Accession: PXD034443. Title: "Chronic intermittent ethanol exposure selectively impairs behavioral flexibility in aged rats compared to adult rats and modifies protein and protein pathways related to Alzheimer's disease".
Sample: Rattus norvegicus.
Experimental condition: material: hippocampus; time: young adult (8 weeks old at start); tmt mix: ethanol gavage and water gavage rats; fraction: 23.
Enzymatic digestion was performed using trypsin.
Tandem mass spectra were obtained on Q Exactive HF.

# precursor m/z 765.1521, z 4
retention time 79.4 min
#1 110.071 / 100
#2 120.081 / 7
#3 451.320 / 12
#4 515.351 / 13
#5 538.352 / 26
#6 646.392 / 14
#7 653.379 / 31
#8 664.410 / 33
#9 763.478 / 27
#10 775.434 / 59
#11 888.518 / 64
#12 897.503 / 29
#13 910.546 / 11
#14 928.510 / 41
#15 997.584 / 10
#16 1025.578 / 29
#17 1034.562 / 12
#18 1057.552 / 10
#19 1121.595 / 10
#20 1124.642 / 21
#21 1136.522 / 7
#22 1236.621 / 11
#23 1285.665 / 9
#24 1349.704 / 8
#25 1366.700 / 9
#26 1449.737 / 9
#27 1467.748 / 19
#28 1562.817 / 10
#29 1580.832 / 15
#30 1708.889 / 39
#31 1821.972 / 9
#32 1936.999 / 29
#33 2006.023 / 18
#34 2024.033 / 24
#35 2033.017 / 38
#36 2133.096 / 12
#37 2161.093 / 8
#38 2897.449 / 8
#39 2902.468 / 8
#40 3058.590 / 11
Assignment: [+304.2071]-PIMELHPEDTLQIDSHMLDSK[+304.2071] (prob. 0.99)
PTMs: a TMTpro tag on the N-terminus and a TMTpro tag on K21 | Elemental formula: C121[13C]14H219N29[15N]4O42S2 | Calculated mass: 3056.5808 Da | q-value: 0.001 | Organism: Rattus norvegicus | Measured neutral mass: 3056.579 Da
What each peak is:
| m/z | ion |
|---|---|
| 110.071 | imm H |
| 451.320 | y1 |
| 515.351 | b2 |
| 538.352 | y2 |
| 646.392 | b3 |
| 653.379 | y3 |
| 775.434 | b4 |
| 888.518 | b5 |
| 897.503 | y5 |
| 997.584 | a6 |
| 1025.578 | b6 |
| 1034.562 | y6 |
| 1121.595 | y7 |
| 1236.621 | y8 |
| 1349.704 | y9 |
| 1366.700 | b9 |
| 1449.737 | b10-H2O |
| 1467.748 | b10 |
| 1562.817 | b11-H2O |
| 1580.832 | b11 |
| 1708.889 | b12 |
| 1821.972 | b13 |
| 1936.999 | b14 |
| 2006.023 | b15-H2O |
| 2024.033 | b15 |
| 2033.017 | y15 |
| 2133.096 | a16 |
| 2161.093 | b16 |